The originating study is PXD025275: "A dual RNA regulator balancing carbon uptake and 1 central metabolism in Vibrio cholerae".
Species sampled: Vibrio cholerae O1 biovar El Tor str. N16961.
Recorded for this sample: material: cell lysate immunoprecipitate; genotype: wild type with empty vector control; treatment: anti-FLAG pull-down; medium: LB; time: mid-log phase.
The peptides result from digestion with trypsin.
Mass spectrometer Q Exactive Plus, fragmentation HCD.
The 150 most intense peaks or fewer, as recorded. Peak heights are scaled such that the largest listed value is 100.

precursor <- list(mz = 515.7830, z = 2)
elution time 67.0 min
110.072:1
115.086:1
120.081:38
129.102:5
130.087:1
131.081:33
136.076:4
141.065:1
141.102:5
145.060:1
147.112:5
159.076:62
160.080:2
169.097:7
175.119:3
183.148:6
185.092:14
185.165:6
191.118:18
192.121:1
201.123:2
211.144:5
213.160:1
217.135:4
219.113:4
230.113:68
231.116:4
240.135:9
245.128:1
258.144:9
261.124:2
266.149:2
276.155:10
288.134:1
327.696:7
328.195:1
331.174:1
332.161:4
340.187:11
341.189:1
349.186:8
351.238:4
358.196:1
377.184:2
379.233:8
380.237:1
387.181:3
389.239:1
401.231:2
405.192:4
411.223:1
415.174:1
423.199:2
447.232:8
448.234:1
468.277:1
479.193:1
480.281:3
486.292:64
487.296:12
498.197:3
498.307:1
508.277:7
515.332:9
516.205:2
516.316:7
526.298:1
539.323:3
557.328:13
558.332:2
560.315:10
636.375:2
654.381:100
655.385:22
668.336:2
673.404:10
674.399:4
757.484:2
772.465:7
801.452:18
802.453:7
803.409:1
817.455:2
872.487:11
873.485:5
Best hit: SAAFPAPIEK
Confidence: 0.99
Modifications: none; Error: +1.9 ppm; Bonds covered: 8 of 9; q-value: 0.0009; Observed mass: 1029.551 Da; Termini: one end was not made by the enzyme; Order taken from the database: S1-A2
Ions assigned: [(120.081, "Imm-F"), (129.102, "y1-H2O"), (130.087, "y1-NH3"), (131.081, "a2"), (141.065, "b2-H2O"), (141.102, "internal PA-CO"), (147.112, "y1"), (159.076, "b2"), (160.080, "b2 iso1"), (169.097, "internal PA"), (183.148, "internal PI-CO"), (191.118, "internal AF-CO"), (192.121, "internal AF-CO iso1"), (211.144, "internal PI"), (217.135, "internal FP-CO"), (219.113, "internal AF"), (230.113, "b3"), (231.116, "b3 iso1"), (245.128, "internal FP"), (258.144, "y2-H2O"), (266.149, "internal PAP"), (276.155, "y2"), (327.696, "y6 2+"), (328.195, "y6 2+ iso1"), (340.187, "internal PIE"), (341.189, "internal PIE iso1"), (349.186, "a4"), (377.184, "b4"), (379.233, "internal PAPI"), (380.237, "internal PAPI iso1"), (389.239, "y3"), (401.231, "y7 2+"), (411.223, "internal APIE"), (468.277, "y4-H2O"), (486.292, "y4"), (487.296, "y4 iso1"), (508.277, "internal PAPIE"), (539.323, "y5-H2O"), (557.328, "y5"), (558.332, "y5 iso1"), (636.375, "y6-H2O"), (654.381, "y6"), (655.385, "y6 iso1"), (801.452, "y7"), (802.453, "y7 iso1"), (872.487, "y8"), (873.485, "y8 iso1")]